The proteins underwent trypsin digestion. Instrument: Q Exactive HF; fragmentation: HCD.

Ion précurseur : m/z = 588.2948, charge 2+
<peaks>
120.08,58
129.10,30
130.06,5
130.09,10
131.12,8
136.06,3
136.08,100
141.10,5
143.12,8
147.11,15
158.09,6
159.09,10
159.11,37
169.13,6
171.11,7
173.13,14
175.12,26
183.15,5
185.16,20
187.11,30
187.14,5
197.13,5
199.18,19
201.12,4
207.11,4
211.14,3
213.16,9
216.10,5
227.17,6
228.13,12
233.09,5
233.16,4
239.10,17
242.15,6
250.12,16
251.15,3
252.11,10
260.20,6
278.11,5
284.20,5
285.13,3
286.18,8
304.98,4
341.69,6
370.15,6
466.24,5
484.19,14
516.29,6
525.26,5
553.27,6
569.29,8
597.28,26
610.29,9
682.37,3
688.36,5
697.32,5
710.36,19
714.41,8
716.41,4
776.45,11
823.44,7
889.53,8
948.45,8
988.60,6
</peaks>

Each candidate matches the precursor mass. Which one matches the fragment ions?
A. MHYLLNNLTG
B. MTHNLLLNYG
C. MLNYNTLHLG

Result: B, MTHNLLLNYG. A count of matched b and y ions gives 0 for A, 7 for B and 1 for C.

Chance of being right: 99%
Ion assignments: Imm-Y = 136.08, b5 = 597.28, b6 = 710.36, y2 = 239.10, b4 = 484.19, a5 = 569.29, b7 = 823.44, b3 = 370.15, b2 = 233.09, int(THNL) = 466.24, a6 = 682.37